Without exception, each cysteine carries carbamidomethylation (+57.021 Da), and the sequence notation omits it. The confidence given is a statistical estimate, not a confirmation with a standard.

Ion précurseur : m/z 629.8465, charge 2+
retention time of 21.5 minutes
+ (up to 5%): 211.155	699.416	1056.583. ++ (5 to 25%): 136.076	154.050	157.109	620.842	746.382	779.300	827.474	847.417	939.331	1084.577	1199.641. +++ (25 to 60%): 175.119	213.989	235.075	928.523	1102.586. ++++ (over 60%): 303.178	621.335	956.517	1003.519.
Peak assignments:
| m/z | ion |
|---|---|
| 175.119 | y1 +R |
| 303.178 | y2 +Q |
| 746.382 | y6 |
| 1003.519 | y9 +TGV |
| 1102.586 | y10 +V |
| 699.416 | b7 |
| 827.474 | b8 +Q |
| 956.517 | b9 +E |
| 1084.577 | b10 +Q |
| 157.109 | y1-H2O |
| 928.523 | a9 |
| 1056.583 | a10 |
| 620.842 | precursor-H2O(2+) |
| 621.335 | precursor-NH3(2+) |
Proposed peptide: RVTGVSVQEQR
Assignment confidence: very strong, 99%
Modified residues: none; Molecular formula: C51H91N19O18; Error: -0.4 ppm; Intensity explained: 77%; Backbone bonds with an ion: 7 of 10; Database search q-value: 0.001; Precursor neutral mass: 1257.678 Da; Order taken from the database: T3-V5, S6-V7

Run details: Proteins were cut into peptides with trypsin. Instrument | Q Exactive HF.